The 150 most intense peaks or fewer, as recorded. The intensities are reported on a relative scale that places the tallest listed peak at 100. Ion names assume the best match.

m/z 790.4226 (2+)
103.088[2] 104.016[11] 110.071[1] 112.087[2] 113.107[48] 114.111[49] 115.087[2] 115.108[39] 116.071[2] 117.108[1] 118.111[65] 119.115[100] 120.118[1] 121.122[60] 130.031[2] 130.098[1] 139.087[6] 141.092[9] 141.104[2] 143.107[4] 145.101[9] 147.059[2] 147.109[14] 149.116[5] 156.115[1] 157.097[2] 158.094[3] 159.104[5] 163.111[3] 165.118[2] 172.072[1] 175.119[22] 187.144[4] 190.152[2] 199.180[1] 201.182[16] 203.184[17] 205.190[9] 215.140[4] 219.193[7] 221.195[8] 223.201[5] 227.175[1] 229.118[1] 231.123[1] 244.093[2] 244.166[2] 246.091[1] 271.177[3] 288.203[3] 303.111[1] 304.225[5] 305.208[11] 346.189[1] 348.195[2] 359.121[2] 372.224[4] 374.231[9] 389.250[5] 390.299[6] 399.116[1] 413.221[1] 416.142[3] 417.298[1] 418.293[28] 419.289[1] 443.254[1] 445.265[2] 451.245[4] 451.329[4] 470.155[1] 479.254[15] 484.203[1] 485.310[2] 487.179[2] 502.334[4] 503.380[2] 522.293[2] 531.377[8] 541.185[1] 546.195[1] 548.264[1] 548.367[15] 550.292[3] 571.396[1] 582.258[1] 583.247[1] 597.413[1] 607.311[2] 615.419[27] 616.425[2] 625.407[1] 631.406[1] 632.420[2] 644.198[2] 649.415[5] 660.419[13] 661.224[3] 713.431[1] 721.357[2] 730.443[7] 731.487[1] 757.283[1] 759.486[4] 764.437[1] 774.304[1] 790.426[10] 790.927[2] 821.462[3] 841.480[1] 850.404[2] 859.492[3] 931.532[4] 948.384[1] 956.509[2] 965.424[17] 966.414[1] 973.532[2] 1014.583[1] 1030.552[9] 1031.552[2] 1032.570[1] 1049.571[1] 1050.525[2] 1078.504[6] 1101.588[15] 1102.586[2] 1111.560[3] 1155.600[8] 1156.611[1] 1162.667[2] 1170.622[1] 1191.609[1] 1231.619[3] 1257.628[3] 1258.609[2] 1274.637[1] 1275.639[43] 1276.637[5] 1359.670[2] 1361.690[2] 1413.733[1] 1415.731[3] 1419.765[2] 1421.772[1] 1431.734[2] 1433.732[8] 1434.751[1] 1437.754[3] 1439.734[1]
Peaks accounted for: 175.12 is y_1, 288.20 is y_2, 389.25 is y_3, 502.33 is y_4, 615.42 is y_5, 730.44 is y_6, 859.49 is y_7, 973.53 is y_8, 1030.55 is y_9, 1101.59 is y_10, 479.25 is b_1, 550.29 is b_2, 607.31 is b_3, 721.36 is b_4, 850.40 is b_5, 965.42 is b_6, 1078.50 is b_7, 1191.61 is b_8, 158.09 is y_1-NH3, 271.18 is y_2-NH3, 372.22 is y_3-NH3, 485.31 is y_4-NH3, 597.41 is y_5-H2O, 841.48 is y_7-H2O, 956.51 is y_8-NH3, 1274.64 is b_9-H2O, 522.29 is a_2, 790.43 is precursor 2+, 359.12 is internal NED, 416.14 is internal GNED, 112.09 is imm R-NH3, 113.11 is tag reporter, 114.11 is tag reporter, 115.11 is tag reporter, 117.11 is tag reporter, 118.11 is tag reporter, 119.12 is tag reporter, 120.12 is tag reporter, 121.12 is tag reporter, 616.43 is y_5 isotope, 790.93 is precursor 2+ isotope, 1031.55 is y_9 isotope, 1102.59 is y_10 isotope
Putative IDs:
1. [iTRAQ8plex]-C[Propionamide]AGNEDIITLR: 90%
Modifications: an iTRAQ 8-plex tag on the N-terminus and propionamide on C1; Chemical formula: C59[13C]7H114N19[15N]O22S; Calculated mass: 1578.8342 Da; Error: -2.3 ppm; Matched intensity: 56%; Cleavages seen: 10 of 10; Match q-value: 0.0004; Species: Capra hircus; Neutral mass: 1578.831 Da

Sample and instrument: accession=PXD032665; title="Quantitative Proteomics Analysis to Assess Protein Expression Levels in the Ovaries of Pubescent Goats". Organism of origin: Capra hircus. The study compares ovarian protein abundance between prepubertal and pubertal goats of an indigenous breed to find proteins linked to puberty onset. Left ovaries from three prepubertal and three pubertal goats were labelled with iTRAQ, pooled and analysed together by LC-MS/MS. The sample: strain: Anhui white goat; material: ovary; itraq mix: prepubertal and pubertal ovaries. Proteins were cut into peptides with trypsin. MS/MS acquired on Q Exactive HF.